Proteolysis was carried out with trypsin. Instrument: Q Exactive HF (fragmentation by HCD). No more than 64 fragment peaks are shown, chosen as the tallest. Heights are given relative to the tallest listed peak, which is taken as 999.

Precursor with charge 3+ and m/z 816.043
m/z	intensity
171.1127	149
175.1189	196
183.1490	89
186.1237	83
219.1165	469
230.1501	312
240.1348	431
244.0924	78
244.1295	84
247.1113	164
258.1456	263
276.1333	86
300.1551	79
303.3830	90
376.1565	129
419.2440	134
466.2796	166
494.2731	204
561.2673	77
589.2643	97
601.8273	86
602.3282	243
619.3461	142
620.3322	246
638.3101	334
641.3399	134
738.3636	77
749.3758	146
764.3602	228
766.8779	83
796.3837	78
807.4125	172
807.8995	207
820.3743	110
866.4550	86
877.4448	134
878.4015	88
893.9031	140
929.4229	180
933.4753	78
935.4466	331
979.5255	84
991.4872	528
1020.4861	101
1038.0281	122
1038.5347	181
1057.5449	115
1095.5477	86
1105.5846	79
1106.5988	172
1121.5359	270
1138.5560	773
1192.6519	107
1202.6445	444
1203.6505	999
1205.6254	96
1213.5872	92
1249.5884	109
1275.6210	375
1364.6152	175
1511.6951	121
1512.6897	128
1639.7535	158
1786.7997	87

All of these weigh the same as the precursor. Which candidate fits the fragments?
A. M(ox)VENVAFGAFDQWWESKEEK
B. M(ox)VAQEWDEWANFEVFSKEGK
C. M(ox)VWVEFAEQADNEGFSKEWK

Option: A; peptide: M(ox)VENVAFGAFDQWWESKEEK.

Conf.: 0.99
Explained peaks: a2 at 219.1165; b9 at 935.4466; y8 at 1121.5359; y2-H2O at 258.1456; y5 at 620.3322; y15++ at 929.4229; y10 at 1364.6152; b2 at 247.1113; y13 at 1639.7535; y6 at 749.3758; y14++ at 893.9031; b3 at 376.1565; y11 isotope at 1512.6897; y11 at 1511.6951; y13++ at 820.3743; y9 at 1249.5884; b5 at 589.2643; y14 at 1786.7997; int AFG at 276.1333; y8++ at 561.2673